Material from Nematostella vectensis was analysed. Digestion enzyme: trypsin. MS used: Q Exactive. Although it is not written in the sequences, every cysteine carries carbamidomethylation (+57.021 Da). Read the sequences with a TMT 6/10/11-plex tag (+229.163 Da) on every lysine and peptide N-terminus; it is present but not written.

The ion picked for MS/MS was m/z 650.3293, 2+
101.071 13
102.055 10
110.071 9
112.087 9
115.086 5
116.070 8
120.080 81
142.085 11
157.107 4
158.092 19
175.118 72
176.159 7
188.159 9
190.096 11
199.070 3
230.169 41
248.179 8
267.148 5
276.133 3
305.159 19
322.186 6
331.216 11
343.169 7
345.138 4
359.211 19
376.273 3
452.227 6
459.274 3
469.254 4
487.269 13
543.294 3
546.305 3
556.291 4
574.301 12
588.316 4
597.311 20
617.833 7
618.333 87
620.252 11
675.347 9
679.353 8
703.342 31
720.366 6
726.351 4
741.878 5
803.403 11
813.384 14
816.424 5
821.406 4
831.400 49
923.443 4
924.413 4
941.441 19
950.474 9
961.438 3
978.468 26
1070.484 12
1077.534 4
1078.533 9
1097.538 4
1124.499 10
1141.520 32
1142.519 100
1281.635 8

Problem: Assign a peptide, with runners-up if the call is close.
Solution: EQSEQFFR
Confidence: very high, 99%

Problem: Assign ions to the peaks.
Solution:
175.118 → y1
322.186 → y2
469.254 → y3
597.311 → y4
726.351 → y5
813.384 → y6
941.441 → y7
359.211 → b1
487.269 → b2
574.301 → b3
703.342 → b4
831.400 → b5
978.468 → b6
157.107 → y1-H2O
158.092 → y1-NH3
305.159 → y2-NH3
452.227 → y3-NH3
924.413 → y7-NH3
556.291 → b3-H2O
961.438 → b6-NH3
331.216 → a1
459.274 → a2
546.305 → a3
675.347 → a4
803.403 → a5
950.474 → a6
276.133 → internal QF
345.138 → internal QSE
101.071 → immonium Q
102.055 → immonium E
112.087 → immonium R-NH3
120.080 → immonium F
230.169 → whole tag